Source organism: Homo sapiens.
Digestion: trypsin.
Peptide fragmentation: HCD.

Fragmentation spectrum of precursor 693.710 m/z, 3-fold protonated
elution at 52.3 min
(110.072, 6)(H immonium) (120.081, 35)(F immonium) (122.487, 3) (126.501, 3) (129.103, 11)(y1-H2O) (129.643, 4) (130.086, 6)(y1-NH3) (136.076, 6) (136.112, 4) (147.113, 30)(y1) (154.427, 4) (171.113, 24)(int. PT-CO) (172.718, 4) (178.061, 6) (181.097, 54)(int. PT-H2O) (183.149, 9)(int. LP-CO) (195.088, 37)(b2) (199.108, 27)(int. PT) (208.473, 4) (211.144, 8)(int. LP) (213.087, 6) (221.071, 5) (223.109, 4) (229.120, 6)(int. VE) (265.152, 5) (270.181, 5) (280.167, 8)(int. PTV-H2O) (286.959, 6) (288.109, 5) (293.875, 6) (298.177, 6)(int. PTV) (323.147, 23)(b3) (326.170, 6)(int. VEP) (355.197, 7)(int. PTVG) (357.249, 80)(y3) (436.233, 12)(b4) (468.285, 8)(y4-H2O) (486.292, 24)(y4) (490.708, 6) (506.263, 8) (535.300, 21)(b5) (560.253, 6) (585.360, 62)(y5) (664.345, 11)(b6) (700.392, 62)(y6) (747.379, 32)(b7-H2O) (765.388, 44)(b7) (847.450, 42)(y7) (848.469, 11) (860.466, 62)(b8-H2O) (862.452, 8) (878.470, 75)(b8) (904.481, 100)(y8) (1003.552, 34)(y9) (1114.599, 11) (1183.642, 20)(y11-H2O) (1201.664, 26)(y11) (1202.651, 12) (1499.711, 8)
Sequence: GHQLVETLPTVGFN(+0.98)VEPLK
How sure: 99%
Modified residues: deamidation on N14
Elemental formula: C95H151N23O29
Calculated monoisotopic mass: 2078.1048 Da
Bonds covered: 15 of 18
Protein match: ADP-ribosylation factor-like protein 11 (ARL11, Q969Q4)
Position in protein: 34-52
Residues the ladder does not order: G1-H2, P9-T10, P17-L18